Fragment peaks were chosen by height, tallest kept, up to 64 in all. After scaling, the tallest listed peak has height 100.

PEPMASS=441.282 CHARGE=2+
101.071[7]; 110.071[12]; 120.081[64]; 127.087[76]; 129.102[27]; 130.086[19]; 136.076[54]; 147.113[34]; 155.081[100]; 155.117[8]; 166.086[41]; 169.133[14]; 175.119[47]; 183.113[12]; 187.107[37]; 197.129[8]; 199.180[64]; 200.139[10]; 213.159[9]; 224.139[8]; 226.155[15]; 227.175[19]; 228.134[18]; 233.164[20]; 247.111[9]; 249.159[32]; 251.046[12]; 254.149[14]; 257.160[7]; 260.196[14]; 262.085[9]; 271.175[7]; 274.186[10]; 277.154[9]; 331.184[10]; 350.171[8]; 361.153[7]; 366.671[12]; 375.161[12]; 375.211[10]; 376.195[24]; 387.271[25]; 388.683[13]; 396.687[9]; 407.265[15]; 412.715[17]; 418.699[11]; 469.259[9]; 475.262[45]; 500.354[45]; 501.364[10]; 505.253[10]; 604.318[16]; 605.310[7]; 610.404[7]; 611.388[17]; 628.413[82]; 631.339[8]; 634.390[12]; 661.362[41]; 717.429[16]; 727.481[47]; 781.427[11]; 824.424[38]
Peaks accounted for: y1 175.119 | y2 274.186 | y3 387.271 | y4 500.354 | y5 628.413 | y6 727.481 | b2 155.081 | b3 254.149 | y2-NH3 257.160 | y5-NH3 611.388 | a2 127.087 | a3 226.155 | immonium Q 101.071
ID: GPVQILVR
Posterior probability: 0.99
PTMs: none
Monoisotopic mass: 880.5494 Da
Explained intensity: 34%
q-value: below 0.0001
Source protein: DNA-directed RNA polymerase II subunit RPB2 (Polr2B, P08266)
Protein positions: 1067-1074
Organism: Drosophila melanogaster
Observed mass: 880.549 Da

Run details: Material from Drosophila melanogaster was analysed. The proteins were cleaved with trypsin. Acquisition details: instrument Q Exactive, fragmentation HCD.